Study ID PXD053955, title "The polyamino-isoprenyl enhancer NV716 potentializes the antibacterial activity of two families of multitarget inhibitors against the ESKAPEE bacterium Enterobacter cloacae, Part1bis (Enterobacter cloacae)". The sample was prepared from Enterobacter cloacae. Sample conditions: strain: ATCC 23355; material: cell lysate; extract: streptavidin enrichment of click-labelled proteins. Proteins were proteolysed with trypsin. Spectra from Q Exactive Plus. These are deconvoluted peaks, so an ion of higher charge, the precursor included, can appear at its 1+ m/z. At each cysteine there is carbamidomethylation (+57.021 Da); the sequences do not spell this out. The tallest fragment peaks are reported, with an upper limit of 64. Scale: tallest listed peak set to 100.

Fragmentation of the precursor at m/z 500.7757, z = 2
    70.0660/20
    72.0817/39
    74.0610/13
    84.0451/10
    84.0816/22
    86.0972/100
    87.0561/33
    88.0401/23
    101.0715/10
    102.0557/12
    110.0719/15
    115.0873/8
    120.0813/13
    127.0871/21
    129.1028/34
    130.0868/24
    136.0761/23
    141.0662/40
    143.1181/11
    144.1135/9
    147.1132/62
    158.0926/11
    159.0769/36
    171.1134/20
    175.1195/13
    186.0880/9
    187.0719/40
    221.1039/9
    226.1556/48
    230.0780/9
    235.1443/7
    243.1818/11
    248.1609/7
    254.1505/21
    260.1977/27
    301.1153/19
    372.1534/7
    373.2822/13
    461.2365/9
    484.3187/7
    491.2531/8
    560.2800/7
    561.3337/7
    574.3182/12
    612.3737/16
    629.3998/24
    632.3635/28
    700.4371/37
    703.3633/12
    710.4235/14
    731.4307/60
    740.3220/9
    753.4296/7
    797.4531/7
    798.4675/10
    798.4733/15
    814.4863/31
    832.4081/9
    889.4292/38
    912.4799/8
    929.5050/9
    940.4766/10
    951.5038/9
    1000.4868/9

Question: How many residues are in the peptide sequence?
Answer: A total of 9 residues.

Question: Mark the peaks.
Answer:
86.0972 → imm(L/I)
147.1132 → y1
187.0719 → b2
700.4371 → y6
159.0769 → a2
129.1028 → y1-H2O
87.0561 → imm(N)
814.4863 → y7
260.1977 → y2
130.0868 → y1-NH3
629.3998 → y5
88.0401 → imm(D)
84.0816 → imm(K-NH3)
301.1153 → b3
612.3737 → y5-NH3
373.2822 → y3
84.0451 → imm(Q-NH3)
101.0715 → imm(Q)
929.5050 → y8
912.4799 → y8-NH3
484.3187 → y4-NH3
372.1534 → b4
797.4531 → y7-NH3

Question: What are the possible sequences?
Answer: ADNAQQLLK
Match confidence: near certain, 99%

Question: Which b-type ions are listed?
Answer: b2, b3 and b4.

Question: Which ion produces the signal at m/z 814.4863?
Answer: At m/z 814.4863: y7, corresponding to the last 7 residues (NAQQLLK), charge 1+.

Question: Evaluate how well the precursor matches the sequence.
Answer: The theoretical m/z is 500.7747, which gives an error of +1.9 ppm.